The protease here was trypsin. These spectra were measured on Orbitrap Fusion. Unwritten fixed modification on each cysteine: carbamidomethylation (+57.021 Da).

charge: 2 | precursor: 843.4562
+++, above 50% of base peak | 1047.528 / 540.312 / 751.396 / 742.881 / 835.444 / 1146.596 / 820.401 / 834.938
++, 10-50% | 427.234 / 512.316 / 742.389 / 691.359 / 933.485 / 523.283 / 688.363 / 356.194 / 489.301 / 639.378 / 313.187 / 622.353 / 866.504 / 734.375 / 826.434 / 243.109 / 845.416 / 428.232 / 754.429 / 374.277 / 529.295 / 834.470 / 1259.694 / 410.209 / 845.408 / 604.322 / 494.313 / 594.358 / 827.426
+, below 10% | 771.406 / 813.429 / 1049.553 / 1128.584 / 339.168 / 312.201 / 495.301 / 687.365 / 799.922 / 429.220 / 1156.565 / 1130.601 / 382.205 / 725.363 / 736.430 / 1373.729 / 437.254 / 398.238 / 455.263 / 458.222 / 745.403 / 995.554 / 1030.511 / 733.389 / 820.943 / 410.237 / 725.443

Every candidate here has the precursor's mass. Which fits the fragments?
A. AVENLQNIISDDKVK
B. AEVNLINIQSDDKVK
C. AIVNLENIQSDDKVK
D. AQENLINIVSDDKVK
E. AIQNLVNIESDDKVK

Which one? E, AIQNLVNIESDDKVK.

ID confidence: 99%
Annotated peaks: {"1047.53": "y9", "540.31": "b5", "751.40": "y13++", "742.88": "y13-NH3++", "835.44": "parent-NH3++ iso1", "1146.60": "y10", "820.40": "y7", "834.94": "parent-NH3++", "427.23": "b4", "512.32": "a5", "742.39": "y13-H2O++", "691.36": "y6", "933.49": "y8", "523.28": "b5-NH3", "356.19": "int. IQN", "489.30": "y4", "639.38": "b6", "313.19": "b3", "622.35": "b6-NH3", "866.50": "b8", "243.11": "int. QN", "374.28": "y3", "1259.69": "y11", "410.21": "b4-NH3", "604.32": "y5", "1128.58": "y10-H2O", "687.37": "y12++", "1373.73": "y12", "455.26": "int. QNLV", "458.22": "int. DDKV", "995.55": "b9", "1030.51": "y9-NH3"}